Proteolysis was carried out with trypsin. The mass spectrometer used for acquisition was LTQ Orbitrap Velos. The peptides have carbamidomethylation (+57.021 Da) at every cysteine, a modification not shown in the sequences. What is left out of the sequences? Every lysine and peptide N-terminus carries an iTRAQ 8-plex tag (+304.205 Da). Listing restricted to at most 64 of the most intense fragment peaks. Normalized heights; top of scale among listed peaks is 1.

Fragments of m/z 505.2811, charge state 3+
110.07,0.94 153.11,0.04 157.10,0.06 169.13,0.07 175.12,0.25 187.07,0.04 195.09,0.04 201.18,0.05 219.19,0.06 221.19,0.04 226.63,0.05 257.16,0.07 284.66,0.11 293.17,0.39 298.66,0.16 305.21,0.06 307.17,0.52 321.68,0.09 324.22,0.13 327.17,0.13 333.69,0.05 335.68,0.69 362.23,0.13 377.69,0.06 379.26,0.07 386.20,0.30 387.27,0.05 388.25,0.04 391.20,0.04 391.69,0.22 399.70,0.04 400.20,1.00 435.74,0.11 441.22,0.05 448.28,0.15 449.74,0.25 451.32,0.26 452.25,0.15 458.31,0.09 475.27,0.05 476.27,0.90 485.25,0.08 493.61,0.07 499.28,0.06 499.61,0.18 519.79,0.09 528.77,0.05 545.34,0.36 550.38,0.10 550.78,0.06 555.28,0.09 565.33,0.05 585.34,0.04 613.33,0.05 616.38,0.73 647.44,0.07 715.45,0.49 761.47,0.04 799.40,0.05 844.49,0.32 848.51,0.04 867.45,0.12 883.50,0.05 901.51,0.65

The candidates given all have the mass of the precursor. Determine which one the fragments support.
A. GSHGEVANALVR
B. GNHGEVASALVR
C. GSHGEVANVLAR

Final answer: B, GNHGEVASALVR. Match counts for b and y ions: 5 for A, 19 for B and 4 for C.

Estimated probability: 99%
What each peak is: {"b5++": 400.20, "imm H": 110.07, "b2+": 476.27, "y6+": 616.38, "b4++": 335.68, "y9+": 901.51, "b3++": 307.17, "y7+": 715.45, "y5+": 545.34, "y8+": 844.49, "y1+": 175.12, "b6++": 449.74, "b5-NH3++": 391.69, "precursor-NH3+++": 499.61, "b3-NH3++": 298.66, "a2+": 448.28, "b1+": 362.23, "b4-NH3++": 327.17, "y10++": 519.79, "b9-H2O++": 555.28, "y4+": 458.31, "b7++": 485.25, "y2-NH3+": 257.16, "whole tag": 305.21, "precursor-H2O+++": 499.28, "y9-H2O+": 883.50, "b6-NH3++": 441.22, "b8++": 528.77, "y3+": 387.27, "b5+": 799.40, "b3+": 613.33, "b5-H2O++": 391.20, "GE internal": 187.07, "a3+": 585.34, "HG internal": 195.09}